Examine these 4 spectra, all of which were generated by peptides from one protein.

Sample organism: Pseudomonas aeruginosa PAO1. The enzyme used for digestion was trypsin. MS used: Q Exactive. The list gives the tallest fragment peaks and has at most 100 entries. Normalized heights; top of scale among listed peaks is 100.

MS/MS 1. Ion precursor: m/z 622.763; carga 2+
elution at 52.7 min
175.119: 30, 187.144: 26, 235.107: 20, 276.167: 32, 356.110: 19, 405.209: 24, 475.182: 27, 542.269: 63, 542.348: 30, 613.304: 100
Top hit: (pyro)-QEDFEAHETR
Confidence in the match: 0.99
Ion assignments: {"y1": 175.119, "y2": 276.167, "b3": 356.110, "y3": 405.209, "y4": 542.269, "y5": 613.304}

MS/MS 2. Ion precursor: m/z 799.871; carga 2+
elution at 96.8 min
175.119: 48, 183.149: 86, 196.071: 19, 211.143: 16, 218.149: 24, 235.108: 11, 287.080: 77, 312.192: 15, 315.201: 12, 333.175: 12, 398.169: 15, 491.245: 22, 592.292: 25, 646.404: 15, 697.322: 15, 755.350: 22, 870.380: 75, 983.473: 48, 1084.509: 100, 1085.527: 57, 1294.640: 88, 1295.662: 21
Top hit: GSC(cam)PITLDYTSADAK
Confidence in the match: 0.99
Ion assignments: {"int PI-CO": 183.149, "int PI": 211.143, "y2": 218.149, "b3-H2O": 287.080, "int PIT": 312.192, "y3": 333.175, "y5": 491.245, "y6": 592.292, "y7": 755.350, "y8": 870.380, "y9": 983.473, "y10": 1084.509, "y12": 1294.640}

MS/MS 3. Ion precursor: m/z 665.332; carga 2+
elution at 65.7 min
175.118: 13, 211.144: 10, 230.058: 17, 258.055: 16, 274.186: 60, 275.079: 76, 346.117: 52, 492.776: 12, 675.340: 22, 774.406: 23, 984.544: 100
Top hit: C(cam)NAPLVATNDVR
Confidence in the match: 0.99
Ion assignments: {"y1": 175.118, "int PL": 211.144, "b2-NH3": 258.055, "y2": 274.186, "b2": 275.079, "b3": 346.117, "y9 2+": 492.776, "y6": 675.340, "y7": 774.406, "y9": 984.544}

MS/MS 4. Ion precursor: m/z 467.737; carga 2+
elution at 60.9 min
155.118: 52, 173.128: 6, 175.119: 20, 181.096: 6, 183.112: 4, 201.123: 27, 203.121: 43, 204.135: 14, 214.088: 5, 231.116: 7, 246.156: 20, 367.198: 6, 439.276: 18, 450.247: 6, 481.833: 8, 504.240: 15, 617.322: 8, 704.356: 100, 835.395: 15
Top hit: VMSLEEAR
Confidence in the match: 0.99
Ion assignments: {"int SL-CO": 173.128, "y1": 175.119, "int SL-H2O": 183.112, "int SL": 201.123, "a2": 203.121, "b2": 231.116, "y2": 246.156, "y4": 504.240, "y5": 617.322, "y6": 704.356, "y7": 835.395}

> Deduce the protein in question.
DNA polymerase III subunit alpha (dnaE, Q9HXZ1).

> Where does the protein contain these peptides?
CNAPLVATNDVR (191-202), QEDFEAHETR (206-215), VMSLEEAR (1084-1091), GSCPITLDYTSADAK (1124-1138).

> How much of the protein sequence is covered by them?
The covered part amounts to 45 of 1173 residues (4%).